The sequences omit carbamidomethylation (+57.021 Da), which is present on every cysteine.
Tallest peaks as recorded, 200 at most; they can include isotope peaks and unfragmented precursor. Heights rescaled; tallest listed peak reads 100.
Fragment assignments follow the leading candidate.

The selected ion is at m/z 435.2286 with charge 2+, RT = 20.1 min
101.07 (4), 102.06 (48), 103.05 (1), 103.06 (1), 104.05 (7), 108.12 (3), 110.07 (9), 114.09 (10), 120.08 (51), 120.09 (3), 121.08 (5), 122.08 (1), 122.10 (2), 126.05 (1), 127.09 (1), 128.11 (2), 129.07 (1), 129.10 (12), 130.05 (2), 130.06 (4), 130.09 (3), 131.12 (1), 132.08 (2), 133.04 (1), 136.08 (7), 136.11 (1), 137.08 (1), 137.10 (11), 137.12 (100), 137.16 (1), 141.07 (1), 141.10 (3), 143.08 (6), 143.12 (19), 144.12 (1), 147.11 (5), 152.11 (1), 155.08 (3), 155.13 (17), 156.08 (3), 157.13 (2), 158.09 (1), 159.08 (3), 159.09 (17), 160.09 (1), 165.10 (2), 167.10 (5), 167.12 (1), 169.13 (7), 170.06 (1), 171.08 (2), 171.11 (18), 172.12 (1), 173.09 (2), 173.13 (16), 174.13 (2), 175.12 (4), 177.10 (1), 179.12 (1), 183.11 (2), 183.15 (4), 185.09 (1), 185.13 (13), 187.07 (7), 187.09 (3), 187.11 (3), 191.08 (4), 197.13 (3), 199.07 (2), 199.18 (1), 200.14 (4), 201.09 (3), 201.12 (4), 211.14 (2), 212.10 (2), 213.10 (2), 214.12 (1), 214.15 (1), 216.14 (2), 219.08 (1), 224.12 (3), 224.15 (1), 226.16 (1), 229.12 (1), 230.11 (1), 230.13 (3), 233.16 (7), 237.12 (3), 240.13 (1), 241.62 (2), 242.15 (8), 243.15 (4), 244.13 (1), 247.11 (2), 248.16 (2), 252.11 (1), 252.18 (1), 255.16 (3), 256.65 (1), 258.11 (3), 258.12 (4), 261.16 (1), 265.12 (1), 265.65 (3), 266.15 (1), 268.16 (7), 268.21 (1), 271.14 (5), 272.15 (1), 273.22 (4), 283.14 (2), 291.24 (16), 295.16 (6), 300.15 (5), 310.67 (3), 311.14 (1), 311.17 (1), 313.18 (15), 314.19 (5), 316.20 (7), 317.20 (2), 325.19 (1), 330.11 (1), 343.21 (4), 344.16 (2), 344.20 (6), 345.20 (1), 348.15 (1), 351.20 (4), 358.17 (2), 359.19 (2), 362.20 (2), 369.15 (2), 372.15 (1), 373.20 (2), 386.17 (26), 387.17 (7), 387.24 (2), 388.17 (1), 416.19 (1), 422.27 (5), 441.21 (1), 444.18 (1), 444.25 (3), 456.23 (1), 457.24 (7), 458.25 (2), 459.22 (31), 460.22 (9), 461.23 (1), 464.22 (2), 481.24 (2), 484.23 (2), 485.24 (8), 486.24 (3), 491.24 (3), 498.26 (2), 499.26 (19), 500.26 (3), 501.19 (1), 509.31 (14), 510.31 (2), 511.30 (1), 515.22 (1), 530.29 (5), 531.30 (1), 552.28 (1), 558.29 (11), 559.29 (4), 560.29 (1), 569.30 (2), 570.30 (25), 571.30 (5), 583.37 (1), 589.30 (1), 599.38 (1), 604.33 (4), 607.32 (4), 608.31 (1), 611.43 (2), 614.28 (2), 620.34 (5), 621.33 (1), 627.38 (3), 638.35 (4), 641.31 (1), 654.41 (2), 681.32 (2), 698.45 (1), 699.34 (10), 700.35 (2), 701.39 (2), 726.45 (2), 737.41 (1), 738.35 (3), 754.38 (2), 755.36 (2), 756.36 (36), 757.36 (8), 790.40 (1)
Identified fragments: imm. E 102.06; y7 756.36; y5 570.30; a2 143.12; y4 499.26; b2 171.11; imm. W 159.09; y3 313.18; y1 185.13; y6 699.34; y7 M+1 757.36; y2 242.15; y5 M+1 571.30; b3 300.15; y3 M+1 314.19; int. GEA 258.11; y4 M+1 500.26; y7-H2O 738.35; y4-NH3 2+ 241.62; y6 M+1 700.35; imm. E M+1 103.06; a2 M+1 144.12; b2 M+1 172.12; int. GEAW 444.18; imm. W M+1 160.09; y1-H2O 167.12
Candidate peptides:
- LGEAWAGR[Label:13C(6)15N(4)] - near certain, 99%
PTMs: a heavy SILAC label on R8 | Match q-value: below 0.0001 | Source protein: TATA box-binding protein-associated factor RNA polymerase I subunit C (TAF1C, Q15572) | Position in protein: 721-728 | Organism: Homo sapiens

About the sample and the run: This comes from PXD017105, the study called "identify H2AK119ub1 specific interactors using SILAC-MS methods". The sample derives from Homo sapiens. Proteolysis was carried out with trypsin. Precursors were fragmented using HCD; instrument: Q Exactive.